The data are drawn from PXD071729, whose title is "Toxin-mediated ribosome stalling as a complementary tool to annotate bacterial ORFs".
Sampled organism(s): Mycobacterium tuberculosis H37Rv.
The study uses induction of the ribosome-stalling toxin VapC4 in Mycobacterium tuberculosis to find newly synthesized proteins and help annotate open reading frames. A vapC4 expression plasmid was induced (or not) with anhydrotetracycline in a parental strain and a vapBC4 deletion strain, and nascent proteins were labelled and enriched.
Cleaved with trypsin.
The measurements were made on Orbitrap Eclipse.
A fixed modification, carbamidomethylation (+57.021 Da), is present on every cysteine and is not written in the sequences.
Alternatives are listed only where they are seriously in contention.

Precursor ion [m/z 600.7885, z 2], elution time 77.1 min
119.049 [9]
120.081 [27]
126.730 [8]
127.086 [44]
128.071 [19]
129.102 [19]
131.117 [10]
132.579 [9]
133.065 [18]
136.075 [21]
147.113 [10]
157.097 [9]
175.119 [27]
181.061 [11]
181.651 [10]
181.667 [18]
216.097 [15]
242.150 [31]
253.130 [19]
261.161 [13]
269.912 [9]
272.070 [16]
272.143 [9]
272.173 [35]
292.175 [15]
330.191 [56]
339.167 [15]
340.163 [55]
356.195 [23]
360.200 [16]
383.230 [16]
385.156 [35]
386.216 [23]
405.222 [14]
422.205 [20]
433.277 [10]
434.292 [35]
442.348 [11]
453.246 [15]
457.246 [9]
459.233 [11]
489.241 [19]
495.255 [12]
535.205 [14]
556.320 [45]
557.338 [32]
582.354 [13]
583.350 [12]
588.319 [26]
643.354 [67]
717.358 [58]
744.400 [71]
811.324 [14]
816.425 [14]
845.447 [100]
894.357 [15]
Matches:
1) [Gln->pyro-Glu]-QCLVEVEGQR [99%]
Monoisotopic mass: 1199.5605 Da; Mass error: +1.6 ppm; Explained intensity: 16%; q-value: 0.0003; From protein: NADH-quinone oxidoreductase subunit G (nuoG, P9WIV9); Protein's organism: Mycobacterium tuberculosis; Order not shown by the fragments: Q1-C2, G8-Q9
Peak annotations:
119.049 [9] ?
120.081 [27] ?
126.730 [8] ?
127.086 [44] ?
128.071 [19] ?
129.102 [19] ?
131.117 [10] ?
132.579 [9] ?
133.065 [18] ?
136.075 [21] ?
147.113 [10] ?
157.097 [9] ?
175.119 [27] y1+
181.061 [11] ?
181.651 [10] ?
181.667 [18] ?
216.097 [15] ?
242.150 [31] ?
253.130 [19] ?
261.161 [13] ?
269.912 [9] ?
272.070 [16] b2+
272.143 [9] ?
272.173 [35] ?
292.175 [15] ?
330.191 [56] ?
339.167 [15] ?
340.163 [55] ?
356.195 [23] ?
360.200 [16] y3+
383.230 [16] ?
385.156 [35] b3+
386.216 [23] ?
405.222 [14] ?
422.205 [20] ?
433.277 [10] ?
434.292 [35] ?
442.348 [11] ?
453.246 [15] ?
457.246 [9] ?
459.233 [11] ?
489.241 [19] y4+
495.255 [12] ?
535.205 [14] ?
556.320 [45] ?
557.338 [32] ?
582.354 [13] ?
583.350 [12] ?
588.319 [26] y5+
643.354 [67] ?
717.358 [58] y6+
744.400 [71] ?
811.324 [14] ?
816.425 [14] y7+
845.447 [100] ?
894.357 [15] ?